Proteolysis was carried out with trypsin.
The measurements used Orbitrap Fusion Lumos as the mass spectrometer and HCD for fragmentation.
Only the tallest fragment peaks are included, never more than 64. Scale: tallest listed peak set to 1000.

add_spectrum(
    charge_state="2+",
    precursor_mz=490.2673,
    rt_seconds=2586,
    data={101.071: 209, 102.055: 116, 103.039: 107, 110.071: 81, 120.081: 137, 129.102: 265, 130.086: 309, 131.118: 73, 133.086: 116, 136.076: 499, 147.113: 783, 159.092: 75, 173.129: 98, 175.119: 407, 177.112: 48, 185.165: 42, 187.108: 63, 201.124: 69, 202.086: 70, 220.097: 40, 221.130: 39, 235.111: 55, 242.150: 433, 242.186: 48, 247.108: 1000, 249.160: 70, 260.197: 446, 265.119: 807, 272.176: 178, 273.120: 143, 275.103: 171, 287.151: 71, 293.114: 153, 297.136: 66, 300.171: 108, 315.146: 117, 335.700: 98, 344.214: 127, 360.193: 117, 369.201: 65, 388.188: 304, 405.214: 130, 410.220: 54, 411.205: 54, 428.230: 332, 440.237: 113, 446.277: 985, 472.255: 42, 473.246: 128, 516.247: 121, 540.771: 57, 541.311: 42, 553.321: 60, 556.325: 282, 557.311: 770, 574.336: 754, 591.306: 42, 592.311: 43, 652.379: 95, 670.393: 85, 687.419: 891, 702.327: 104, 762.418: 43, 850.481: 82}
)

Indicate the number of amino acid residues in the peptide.
7 residues long.

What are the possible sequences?
EYLQWLK, 99%

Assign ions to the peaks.
446.277: y3; 687.419: y5; 265.119: a2; 147.113: y1; 557.311: y4-NH3; 574.336: y4; 136.076: Imm-Y; 260.197: y2; 242.150: internal-LQ; 428.230: internal-LQW; 130.086: y1-NH3; 388.188: b3-H2O; 556.325: y4-H2O; 129.102: y1-H2O; 101.071: Imm-Q; 272.176: internal-WL-CO; 275.103: b2-H2O; 293.114: b2; 405.214: internal-YLQ; 344.214: y5++; 516.247: b4-H2O; 315.146: internal-QW; 102.055: a1; 300.171: internal-WL; 702.327: b5-H2O; 335.700: y5-NH3++; 670.393: y5-NH3; 850.481: y6; 159.092: Imm-W; 287.151: internal-QW-CO; 242.186: y2-H2O; 541.311: internal-LQWL

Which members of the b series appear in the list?
b2.

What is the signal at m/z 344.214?
m/z 344.214, ion y5++, the last 5 residues (LQWLK), charge 2+.